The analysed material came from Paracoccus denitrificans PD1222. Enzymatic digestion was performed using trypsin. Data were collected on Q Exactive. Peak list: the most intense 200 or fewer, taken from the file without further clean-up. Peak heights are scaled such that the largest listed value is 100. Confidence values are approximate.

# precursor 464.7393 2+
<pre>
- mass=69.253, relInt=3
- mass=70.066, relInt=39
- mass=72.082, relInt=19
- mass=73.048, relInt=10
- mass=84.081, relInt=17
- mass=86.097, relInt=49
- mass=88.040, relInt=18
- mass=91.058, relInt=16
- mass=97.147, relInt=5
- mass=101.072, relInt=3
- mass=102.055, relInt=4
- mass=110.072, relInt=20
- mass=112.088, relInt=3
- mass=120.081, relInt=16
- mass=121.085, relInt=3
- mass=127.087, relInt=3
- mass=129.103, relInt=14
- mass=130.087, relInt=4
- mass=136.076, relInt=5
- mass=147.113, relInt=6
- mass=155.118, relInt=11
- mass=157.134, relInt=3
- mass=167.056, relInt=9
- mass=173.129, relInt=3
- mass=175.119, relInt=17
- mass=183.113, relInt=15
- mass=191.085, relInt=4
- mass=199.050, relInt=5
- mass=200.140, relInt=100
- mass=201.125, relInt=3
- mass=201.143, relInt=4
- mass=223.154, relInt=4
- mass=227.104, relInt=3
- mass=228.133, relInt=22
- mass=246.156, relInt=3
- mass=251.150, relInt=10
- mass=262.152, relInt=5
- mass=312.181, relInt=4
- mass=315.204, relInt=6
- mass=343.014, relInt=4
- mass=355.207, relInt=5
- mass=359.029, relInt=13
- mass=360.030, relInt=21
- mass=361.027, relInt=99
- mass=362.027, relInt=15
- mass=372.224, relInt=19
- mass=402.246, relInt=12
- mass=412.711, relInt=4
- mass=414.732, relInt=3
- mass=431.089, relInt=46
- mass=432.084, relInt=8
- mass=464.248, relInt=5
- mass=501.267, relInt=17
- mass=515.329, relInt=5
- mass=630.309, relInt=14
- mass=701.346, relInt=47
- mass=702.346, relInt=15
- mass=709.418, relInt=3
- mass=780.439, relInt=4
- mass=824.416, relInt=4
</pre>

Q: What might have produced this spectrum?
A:
* NLAEEGPAK [0.99]

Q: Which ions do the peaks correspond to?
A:
- imm(P), 70.066
- imm(K-NH3), 84.081
- imm(L/I), 86.097
- imm(E), 102.055
- y1-H2O, 129.103
- y1-NH3, 130.087
- y1, 147.113
- a2, 200.140
- y2-NH3, 201.125
- a2 M+1, 201.143
- b2, 228.133
- y3, 315.204
- y4, 372.224
- y5, 501.267
- y6, 630.309
- y7, 701.346
- y7 M+1, 702.346

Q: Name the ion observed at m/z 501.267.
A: It is y5 at m/z 501.267: the last 5 residues (EGPAK), charge 1+.

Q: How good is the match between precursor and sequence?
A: The error is -2.3 ppm relative to the theoretical m/z of 464.7404.

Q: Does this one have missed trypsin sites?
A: The peptide contains none.